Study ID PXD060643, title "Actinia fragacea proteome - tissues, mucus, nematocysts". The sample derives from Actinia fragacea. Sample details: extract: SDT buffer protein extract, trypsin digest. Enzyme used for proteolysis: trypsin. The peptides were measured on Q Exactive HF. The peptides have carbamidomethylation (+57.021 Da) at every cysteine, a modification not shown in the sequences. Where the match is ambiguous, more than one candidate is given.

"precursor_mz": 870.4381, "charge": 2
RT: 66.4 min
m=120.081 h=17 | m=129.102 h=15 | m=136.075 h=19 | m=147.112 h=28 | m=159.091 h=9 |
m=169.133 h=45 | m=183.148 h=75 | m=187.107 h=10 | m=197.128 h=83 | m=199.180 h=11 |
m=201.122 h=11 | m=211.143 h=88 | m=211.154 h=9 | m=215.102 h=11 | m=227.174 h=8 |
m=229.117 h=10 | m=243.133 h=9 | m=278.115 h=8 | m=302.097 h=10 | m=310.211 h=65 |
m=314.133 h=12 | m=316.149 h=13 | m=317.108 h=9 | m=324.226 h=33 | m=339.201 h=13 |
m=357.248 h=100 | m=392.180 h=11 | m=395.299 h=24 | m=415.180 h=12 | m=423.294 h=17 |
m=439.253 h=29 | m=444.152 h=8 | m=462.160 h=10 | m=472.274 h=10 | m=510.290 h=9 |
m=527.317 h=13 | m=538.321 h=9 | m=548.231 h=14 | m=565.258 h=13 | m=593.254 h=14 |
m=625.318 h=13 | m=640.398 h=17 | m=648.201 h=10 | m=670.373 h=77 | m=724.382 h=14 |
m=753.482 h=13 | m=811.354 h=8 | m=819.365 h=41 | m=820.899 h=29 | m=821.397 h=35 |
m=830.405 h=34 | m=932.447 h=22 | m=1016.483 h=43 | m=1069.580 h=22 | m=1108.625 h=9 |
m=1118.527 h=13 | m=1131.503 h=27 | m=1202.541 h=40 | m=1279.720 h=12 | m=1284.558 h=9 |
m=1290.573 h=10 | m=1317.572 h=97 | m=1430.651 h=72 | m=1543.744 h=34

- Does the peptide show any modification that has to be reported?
  None.

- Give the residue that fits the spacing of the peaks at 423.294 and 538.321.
  With a residue mass of 115.027, aspartate (D) matches the gap of 115.027.

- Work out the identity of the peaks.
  {"y(1)": 147.112, "y(3)": 357.248, "y(4)": 472.274, "y(6)": 670.373, "y(7)": 830.405, "y(8)": 1016.483, "y(9)": 1131.503, "y(10)": 1202.541, "y(11)": 1317.572, "y(12)": 1430.651, "y(13)": 1543.744, "y(14)²⁺": 820.899, "b(2)": 197.128, "b(3)": 310.211, "b(4)": 423.294, "b(5)": 538.321, "b(7)": 724.382, "y(1)-H2O": 129.102, "a(2)": 169.133, "a(4)": 395.299, "int PL-CO": 183.148, "int LI-CO": 199.180, "int ID-CO": 201.122, "int PL": 211.143, "int LI": 227.174, "int ID": 229.117, "int DAD": 302.097, "int PTD": 314.133, "int PLI": 324.226, "int IDAD": 415.180, "int PLID": 439.253, "int PLIDA": 510.290, "int PLIDAD": 625.318, "imm(W)": 159.091, "y(14)²⁺ 13C": 821.397}

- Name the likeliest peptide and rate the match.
  VPLIDADWCPTDPLK (firm, 99%)